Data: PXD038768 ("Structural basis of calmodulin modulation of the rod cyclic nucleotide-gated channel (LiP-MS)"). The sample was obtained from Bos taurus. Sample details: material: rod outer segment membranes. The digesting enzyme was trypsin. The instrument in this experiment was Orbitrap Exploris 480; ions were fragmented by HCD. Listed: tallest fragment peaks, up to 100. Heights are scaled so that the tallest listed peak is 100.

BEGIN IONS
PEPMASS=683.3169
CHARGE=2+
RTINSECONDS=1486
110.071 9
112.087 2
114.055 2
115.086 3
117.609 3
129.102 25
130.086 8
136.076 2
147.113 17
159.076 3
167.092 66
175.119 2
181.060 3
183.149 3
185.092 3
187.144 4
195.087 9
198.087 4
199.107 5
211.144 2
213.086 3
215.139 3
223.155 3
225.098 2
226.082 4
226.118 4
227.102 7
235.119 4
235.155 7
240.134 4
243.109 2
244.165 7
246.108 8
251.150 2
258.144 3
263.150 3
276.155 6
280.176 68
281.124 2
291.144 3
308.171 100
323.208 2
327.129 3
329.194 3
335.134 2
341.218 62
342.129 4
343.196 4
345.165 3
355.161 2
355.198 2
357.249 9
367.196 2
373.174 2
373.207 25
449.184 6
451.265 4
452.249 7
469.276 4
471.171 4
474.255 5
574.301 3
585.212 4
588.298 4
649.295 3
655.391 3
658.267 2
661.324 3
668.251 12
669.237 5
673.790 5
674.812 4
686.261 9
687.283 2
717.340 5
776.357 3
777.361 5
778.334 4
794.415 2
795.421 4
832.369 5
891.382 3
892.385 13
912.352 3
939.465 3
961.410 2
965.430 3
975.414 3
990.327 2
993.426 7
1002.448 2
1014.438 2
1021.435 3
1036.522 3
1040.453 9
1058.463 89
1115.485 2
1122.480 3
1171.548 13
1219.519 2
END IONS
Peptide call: H[+57.0215]LPEDENTPEK (60%); or [+57.0215]-HLPEDENTPEK (30%)
From protein: Recoverin (RCVRN, P21457)
Precursor neutral mass: 1364.619 Da
Annotation (top candidate):
- b2, 308.17
- y9, 1058.46
- a2, 280.18
- a1, 167.09
- y3, 373.21
- y1-H2O, 129.10
- y1, 147.11
- b7, 892.39
- y10, 1171.55
- int(PEDENT), 686.26
- immonium H, 110.07
- y9-H2O, 1040.45
- y1-NH3, 130.09
- int(PE), 227.10
- b8, 993.43
- y2, 276.16
- y4, 474.26
- y7, 832.37
- y6, 717.34
- int(TP), 199.11
- b6, 778.33
- int(PEDEN), 585.21
- y5, 588.30
- int(PEDE), 471.17
- int(PED), 342.13
- b5, 649.30
- a8, 965.43
- int(LP-CO), 183.15
- y2-H2O, 258.14
- b8-H2O, 975.41
- y3-H2O, 355.20
- b10, 1219.52
- int(LP), 211.14
- y8, 961.41